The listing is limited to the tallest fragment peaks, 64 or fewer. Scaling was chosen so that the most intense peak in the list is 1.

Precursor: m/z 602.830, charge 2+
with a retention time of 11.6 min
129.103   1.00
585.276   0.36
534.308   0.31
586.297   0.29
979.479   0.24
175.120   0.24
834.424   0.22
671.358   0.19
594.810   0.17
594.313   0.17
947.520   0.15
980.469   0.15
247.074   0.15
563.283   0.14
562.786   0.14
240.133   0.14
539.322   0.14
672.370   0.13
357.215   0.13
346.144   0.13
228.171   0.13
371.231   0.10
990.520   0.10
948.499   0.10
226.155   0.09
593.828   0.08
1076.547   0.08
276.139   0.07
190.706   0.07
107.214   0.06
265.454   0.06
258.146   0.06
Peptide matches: {"KEIYHPVYR": "99%"}
Formula: C57H85N15O14
Share of listed intensity explained: 34%
Bond coverage: 5 of 8
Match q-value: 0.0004
Order taken from the database: Y4-H5, P6-Y8
Explained peaks: 534.31 -> y4+; 175.12 -> y1+; 834.42 -> y6+; 671.36 -> b5+; 594.81 -> p-NH3++ M+1; 594.31 -> p-NH3++; 947.52 -> y7+; 240.13 -> b2-H2O+; 371.23 -> b3+; 593.83 -> p-H2O++; 1076.55 -> y8+; 258.15 -> b2+

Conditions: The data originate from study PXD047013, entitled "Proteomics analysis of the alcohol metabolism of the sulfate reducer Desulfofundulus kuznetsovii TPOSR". The sample was prepared from Desulfofundulus sp. TPOSR. Sample details: strain: TPOSR (DSM 110707); genome: GCF_011393055.1; material: cells; treatment: lactate (20 mM) as electron donor; time: mid-exponential phase. Proteins were proteolysed with trypsin. How were the spectra acquired? On Orbitrap Exploris 480, using HCD.